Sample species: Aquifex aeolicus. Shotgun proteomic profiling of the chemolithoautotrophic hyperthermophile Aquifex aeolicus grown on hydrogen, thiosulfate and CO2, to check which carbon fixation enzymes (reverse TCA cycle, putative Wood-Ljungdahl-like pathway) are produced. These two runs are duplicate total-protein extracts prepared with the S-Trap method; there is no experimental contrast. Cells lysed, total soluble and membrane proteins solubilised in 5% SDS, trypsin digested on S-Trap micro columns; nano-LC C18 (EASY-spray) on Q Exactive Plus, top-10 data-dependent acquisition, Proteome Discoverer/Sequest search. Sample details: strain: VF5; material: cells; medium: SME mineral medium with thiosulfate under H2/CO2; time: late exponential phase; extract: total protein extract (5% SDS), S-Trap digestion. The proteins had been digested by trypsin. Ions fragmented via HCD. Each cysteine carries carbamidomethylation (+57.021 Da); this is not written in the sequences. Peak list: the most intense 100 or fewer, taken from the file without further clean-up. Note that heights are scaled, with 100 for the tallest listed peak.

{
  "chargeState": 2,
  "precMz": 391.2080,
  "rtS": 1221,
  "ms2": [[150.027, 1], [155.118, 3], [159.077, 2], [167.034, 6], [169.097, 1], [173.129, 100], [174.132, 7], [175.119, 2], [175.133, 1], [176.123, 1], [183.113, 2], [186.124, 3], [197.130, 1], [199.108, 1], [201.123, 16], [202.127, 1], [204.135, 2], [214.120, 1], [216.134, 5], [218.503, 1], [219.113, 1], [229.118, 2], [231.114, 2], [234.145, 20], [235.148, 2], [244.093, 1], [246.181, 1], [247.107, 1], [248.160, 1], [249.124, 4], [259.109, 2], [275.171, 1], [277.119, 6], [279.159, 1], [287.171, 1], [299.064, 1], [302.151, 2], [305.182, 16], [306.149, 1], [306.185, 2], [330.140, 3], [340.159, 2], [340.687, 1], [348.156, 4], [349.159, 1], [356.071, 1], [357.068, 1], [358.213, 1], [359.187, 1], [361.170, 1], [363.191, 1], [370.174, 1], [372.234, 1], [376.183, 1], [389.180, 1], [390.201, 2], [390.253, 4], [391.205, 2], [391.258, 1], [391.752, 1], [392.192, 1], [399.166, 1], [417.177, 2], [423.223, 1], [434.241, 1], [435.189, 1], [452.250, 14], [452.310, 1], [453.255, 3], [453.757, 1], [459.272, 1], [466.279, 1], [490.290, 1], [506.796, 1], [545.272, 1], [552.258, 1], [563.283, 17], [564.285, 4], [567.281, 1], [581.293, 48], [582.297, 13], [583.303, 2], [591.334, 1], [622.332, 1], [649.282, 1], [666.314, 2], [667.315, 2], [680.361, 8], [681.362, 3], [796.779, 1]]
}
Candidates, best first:
1. TVEFASK (0.99)
Mods: none
Molecular formula: C35H56N8O12
Monoisotopic mass: 780.4018 Da
Matched intensity: 81%
Backbone bonds with an ion: 5 of 6
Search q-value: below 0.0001
Species: Aquifex aeolicus
Residues whose order the peaks leave open: S6-K7
Annotation:
m/z 173.129: a2
m/z 581.293: y5
m/z 234.145: y2
m/z 563.283: y5-H2O
m/z 305.182: y3
m/z 201.123: b2
m/z 452.250: y4
m/z 582.297: y5 iso1
m/z 680.361: y6
m/z 174.132: a2 iso1
m/z 277.119: int. EF
m/z 216.134: y2-H2O
m/z 249.124: int. EF-CO
m/z 564.285: y5-H2O iso1
m/z 348.156: int. EFA
m/z 453.255: y4 iso1
m/z 681.362: y6 iso1
m/z 183.113: b2-H2O
m/z 306.185: y3 iso1
m/z 583.303: y5 iso2
m/z 159.077: int. AS
m/z 235.148: y2 iso1
m/z 259.109: int. EF-H2O
m/z 229.118: int. VE
m/z 391.205: precursor²⁺
m/z 287.171: y3-H2O
m/z 435.189: int. EFAS
m/z 202.127: b2 iso1
m/z 340.687: y6²⁺
m/z 219.113: int. FA
m/z 349.159: int. EFA iso1
m/z 434.241: y4-H2O